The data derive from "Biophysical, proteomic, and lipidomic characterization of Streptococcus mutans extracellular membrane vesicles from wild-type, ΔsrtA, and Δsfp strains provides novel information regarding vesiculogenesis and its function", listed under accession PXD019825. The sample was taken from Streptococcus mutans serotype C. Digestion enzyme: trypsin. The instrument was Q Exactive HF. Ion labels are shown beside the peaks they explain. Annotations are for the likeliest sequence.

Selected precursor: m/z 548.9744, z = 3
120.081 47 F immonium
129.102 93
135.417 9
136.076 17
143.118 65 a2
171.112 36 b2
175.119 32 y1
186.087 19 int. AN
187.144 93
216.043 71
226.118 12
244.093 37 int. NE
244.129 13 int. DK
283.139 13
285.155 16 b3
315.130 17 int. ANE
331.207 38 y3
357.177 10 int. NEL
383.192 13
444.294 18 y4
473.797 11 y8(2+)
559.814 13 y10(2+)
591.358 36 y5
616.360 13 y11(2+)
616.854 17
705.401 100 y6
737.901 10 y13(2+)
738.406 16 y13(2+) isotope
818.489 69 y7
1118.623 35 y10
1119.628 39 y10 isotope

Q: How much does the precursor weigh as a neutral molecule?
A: Evaluating 3 × (m/z − 1.00728) gives 1643.901 Da.

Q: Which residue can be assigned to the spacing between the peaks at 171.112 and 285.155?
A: Delta = 114.043; match: asparagine (N) (residue mass 114.043).

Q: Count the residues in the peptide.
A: 15 residues in total.

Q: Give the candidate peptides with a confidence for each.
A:
#1 VANELGDKINFLGVR, firm, 99%

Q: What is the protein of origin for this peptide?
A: Nicotinate phosphoribosyltransferase (IGS65_005590, A0AAX1K0Z5), residues 244 to 258.

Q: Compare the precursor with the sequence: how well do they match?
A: The expected m/z is 548.9738, making the error +1.1 ppm.

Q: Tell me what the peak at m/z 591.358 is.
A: The identity of the m/z 591.358 peak is y5: the last 5 residues (FLGVR), charge 1+.

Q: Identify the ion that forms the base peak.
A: Peak at m/z 705.401, assigned y6: the last 6 residues (NFLGVR), charge 1+.